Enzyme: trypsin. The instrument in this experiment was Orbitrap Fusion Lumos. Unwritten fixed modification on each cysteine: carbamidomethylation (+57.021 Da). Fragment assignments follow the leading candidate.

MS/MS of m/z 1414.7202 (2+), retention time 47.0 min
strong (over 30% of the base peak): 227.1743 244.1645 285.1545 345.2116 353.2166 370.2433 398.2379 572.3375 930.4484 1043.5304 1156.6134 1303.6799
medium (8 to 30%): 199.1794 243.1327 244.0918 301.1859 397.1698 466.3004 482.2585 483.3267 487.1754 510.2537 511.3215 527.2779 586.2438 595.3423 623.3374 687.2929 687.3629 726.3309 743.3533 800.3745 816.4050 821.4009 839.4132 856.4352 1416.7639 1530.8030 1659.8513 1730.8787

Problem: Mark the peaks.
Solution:
y2: 244.1645
y3: 345.2116
y5: 572.3375
y6: 687.3629
y7: 816.4050
y8: 930.4484
y9: 1043.5304
y10: 1156.6134
y11: 1303.6799
y12: 1416.7639
y13: 1530.8030
y14: 1659.8513
y15: 1730.8787
b2: 227.1743
b4: 398.2379
b5: 511.3215
b8: 856.4352
b6-NH3: 623.3374
b8-NH3: 839.4132
a2: 199.1794
a4: 370.2433
a5: 483.3267
int IE: 243.1327
int EN: 244.0918
int LGN: 285.1545
int NEDQ: 487.1754

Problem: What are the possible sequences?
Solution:
#1 ILGNIESELEAENIFIINEDQVTPK [confident]

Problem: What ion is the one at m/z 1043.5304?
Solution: You are looking at y9 at m/z 1043.5304, which corresponds to the last 9 residues (INEDQVTPK), charge 1+.

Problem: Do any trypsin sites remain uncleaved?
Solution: Missed cleavages: none.

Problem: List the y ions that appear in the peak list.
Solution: y2, y3, y5, y6, y7, y8, y9, y10, y11, y12, y13, y14 and y15.